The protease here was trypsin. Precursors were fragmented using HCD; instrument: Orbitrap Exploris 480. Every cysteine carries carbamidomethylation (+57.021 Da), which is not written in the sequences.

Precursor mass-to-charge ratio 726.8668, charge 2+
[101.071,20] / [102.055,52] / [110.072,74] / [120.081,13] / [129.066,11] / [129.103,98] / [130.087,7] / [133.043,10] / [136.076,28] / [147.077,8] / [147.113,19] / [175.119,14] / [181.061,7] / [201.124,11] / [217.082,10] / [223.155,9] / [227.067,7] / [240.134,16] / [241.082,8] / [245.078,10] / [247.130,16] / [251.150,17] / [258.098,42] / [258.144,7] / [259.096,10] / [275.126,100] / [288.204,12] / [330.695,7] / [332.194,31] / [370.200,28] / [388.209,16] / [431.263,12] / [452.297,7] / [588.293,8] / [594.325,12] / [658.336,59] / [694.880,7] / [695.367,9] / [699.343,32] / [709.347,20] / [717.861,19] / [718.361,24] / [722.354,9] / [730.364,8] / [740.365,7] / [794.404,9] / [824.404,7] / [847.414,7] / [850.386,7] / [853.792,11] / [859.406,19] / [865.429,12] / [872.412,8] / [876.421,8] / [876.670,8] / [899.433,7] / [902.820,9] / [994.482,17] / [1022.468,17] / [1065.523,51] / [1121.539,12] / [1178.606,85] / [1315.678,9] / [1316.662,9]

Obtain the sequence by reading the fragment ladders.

The 2+ precursor ion, m/z 726.8668, has neutral mass 1451.719 Da.

The y series is read from the C-terminus and starts from water plus a proton (19.018):
y1 147.113: +128.095 = K
y3 332.194: +185.081 = a gap that could be A + N, or G + Q
y4 431.263: +99.069 = V
y5 594.325: +163.062 = Y
y7 794.404: +200.079 = a gap that could be A + E
y9 994.482: +200.078 = a gap that could be A + E
y10 1065.523: +71.041 = A
y11 1178.606: +113.083 = L/I
y12 1315.678: +137.072 = H
What is left from the last y ion to MH+: 137.05 = H

In the b series, reading runs from the N-terminus and begins at a proton (1.007):
b2 275.126: +274.119 = a mass that would fit H + H
b3 388.209: +113.083 = L/I
b5 588.293: +200.084 = a gap that could be A + E
b7 730.364: +142.071 = a mass that would fit A + A
b8 859.406: +129.042 = E
b9 1022.468: +163.062 = Y
b10 1121.539: +99.071 = V
Delta mass, final b ion to full peptide (MH+ minus water): 313.18 = an open gap

Between the cleavages of b 588.293 and y 994.482, by the precursor mass: 129.04 = E
Between the cleavages of b 588.293 and y 794.404, by the precursor mass: 71.04 = A
Between the cleavages of b 730.364 and y 794.404, by the precursor mass: 71.03 = A

That gives HHLAEAAEYV<gap 185.081>K; these steps do not settle the rest. Read L as L or I.

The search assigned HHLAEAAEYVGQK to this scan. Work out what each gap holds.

GQ accounts for the 185.081 gap (calc. 185.080).
Calculated mass 1451.716 Da; observed 1451.719 Da.

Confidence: confident
Marked peaks: 101.071 Q immonium, 102.055 E immonium, 110.072 H immonium, 129.103 y1-H2O, 130.087 y1-NH3, 136.076 Y immonium, 147.113 y1, 223.155 HL-CO internal, 247.130 a2, 251.150 HL internal, 258.144 y2-NH3, 275.126 b2, 332.194 y3, 370.200 b3-H2O, 388.209 b3, 431.263 y4, 588.293 b5, 594.325 y5, 658.336 y12++, 717.861 precursor-H2O++, 718.361 precursor-H2O++ 13C, 730.364 b7, 794.404 y7, 859.406 b8, 994.482 y9, 1022.468 b9, 1065.523 y10, 1121.539 b10, 1178.606 y11, 1315.678 y12